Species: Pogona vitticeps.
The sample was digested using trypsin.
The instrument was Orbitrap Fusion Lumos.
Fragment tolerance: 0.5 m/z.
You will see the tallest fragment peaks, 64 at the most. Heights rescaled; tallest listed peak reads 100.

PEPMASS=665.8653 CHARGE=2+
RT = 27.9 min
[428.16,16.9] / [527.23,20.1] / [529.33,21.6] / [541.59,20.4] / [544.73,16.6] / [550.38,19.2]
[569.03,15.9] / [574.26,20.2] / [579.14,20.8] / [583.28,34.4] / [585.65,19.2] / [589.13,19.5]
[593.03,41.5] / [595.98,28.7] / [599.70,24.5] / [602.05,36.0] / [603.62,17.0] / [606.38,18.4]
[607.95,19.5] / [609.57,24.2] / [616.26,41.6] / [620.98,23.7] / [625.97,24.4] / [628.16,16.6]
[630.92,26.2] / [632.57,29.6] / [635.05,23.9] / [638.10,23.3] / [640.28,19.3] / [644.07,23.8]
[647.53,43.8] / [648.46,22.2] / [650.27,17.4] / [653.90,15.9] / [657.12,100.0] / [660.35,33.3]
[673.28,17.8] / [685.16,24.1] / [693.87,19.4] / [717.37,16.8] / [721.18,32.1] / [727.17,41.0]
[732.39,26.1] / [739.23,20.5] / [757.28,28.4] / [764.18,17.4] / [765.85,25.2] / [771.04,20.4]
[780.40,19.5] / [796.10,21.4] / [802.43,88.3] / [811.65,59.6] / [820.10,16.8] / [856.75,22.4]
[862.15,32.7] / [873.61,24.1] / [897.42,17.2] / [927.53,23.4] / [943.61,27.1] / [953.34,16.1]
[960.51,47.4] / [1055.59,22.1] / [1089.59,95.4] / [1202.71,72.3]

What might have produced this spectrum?
KLESAPETAKEK
Confidence: almost certain, 99%

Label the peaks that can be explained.
m/z 529.33: b5
m/z 593.03: b11^2 or y11-H2O^2
m/z 602.05: y11^2
m/z 657.12: parent-H2O^2
m/z 802.43: y7
m/z 873.61: y8
m/z 927.53: b9
m/z 960.51: y9
m/z 1055.59: b10
m/z 1089.59: y10
m/z 1202.71: y11

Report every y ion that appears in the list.
y7, y8, y9, y10 and y11.

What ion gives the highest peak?
m/z 657.12 = parent-H2O^2; the whole peptide after loss of water.